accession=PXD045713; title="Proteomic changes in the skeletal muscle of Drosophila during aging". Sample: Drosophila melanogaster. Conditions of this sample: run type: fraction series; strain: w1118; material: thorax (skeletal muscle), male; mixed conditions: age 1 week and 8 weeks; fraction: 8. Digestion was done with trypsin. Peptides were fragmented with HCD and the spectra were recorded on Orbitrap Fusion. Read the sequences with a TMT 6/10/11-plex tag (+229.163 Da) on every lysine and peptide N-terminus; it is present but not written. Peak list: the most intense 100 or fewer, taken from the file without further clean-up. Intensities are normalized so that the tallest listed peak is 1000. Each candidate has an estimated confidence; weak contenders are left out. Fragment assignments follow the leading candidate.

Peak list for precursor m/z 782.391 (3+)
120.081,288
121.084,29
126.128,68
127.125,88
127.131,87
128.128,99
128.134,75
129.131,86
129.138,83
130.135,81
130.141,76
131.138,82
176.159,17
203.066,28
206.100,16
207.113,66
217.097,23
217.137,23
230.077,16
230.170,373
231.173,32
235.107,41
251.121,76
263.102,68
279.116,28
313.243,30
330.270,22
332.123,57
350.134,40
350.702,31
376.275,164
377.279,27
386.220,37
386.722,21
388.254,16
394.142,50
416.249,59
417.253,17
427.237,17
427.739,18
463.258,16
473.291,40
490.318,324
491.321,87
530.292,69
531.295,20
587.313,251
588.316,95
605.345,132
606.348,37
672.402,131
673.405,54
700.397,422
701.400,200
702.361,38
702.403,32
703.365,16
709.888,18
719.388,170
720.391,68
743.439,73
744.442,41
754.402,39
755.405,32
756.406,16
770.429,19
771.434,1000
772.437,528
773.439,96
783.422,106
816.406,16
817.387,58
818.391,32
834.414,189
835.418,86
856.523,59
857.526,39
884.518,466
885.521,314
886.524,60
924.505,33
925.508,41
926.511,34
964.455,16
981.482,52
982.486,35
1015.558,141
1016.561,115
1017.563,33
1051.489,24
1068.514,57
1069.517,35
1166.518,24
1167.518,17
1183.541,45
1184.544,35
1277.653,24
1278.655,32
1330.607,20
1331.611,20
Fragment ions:
  376.28 y1 +K
  490.32 y2 +N
  605.35 y3 +D
  719.39 y4 +N
  834.41 y5 +D
  981.48 y6 +F
  1068.51 y7 +S
  1183.54 y8 +D
  1330.61 y9 +F
  416.25 b1 +W
  530.29 b2 +N
  587.31 b3 +G
  700.40 b4 +L
  771.43 b5 +A
  884.52 b6 +I
  1015.56 b7 +M
  1277.65 b9 +FD
  473.29 y2-17
  702.36 y4-17
  816.41 y5-18
  817.39 y5-17
  964.46 y6-17
  1051.49 y7-17
  1166.52 y8-17
  754.40 b5-17
  388.25 a1
  672.40 a4
  743.44 a5
  856.52 a6
  203.07 internal DS
  207.11 internal SF-28
  217.10 internal SF-18
  230.08 internal DN
  235.11 internal SF
  251.12 internal MF-28
  263.10 internal FD
  279.12 internal MF
  332.12 internal FDS-18
  350.13 internal FDS
  394.14 internal MFD
  120.08 immonium F
  230.17 intact tag
  126.13 reporter
  127.13 reporter
  127.13 reporter
  128.13 reporter
  128.13 reporter
  129.13 reporter
  129.14 reporter
  130.14 reporter
  130.14 reporter
  131.14 reporter
  121.08 immonium F M+1
  231.17 intact tag M+1
  377.28 y1 M+1
  417.25 b1 M+1
  491.32 y2 M+1
  531.30 b2 M+1
  588.32 b3 M+1
  606.35 y3 M+1
  673.41 a4 M+1
  701.40 b4 M+1
  702.40 b4 M+2
  703.37 y4-17 M+1
  720.39 y4 M+1
  744.44 a5 M+1
  755.41 b5-17 M+1
  756.41 b5-17 M+2
  772.44 b5 M+1
  773.44 b5 M+2
  818.39 y5-17 M+1
  835.42 y5 M+1
  857.53 a6 M+1
  885.52 b6 M+1
  886.52 b6 M+2
  982.49 y6 M+1
  1016.56 b7 M+1
  1017.56 b7 M+2
  1069.52 y7 M+1
  1167.52 y8-17 M+1
  1184.54 y8 M+1
  1278.66 b9 M+1
  1331.61 y9 M+1
Proposed sequence: WNGLAIMFDSFDNDNK - 99%
Modified residues: only the fixed ones
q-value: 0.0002
Protein's organism: Drosophila melanogaster
Precursor neutral mass: 2344.151 Da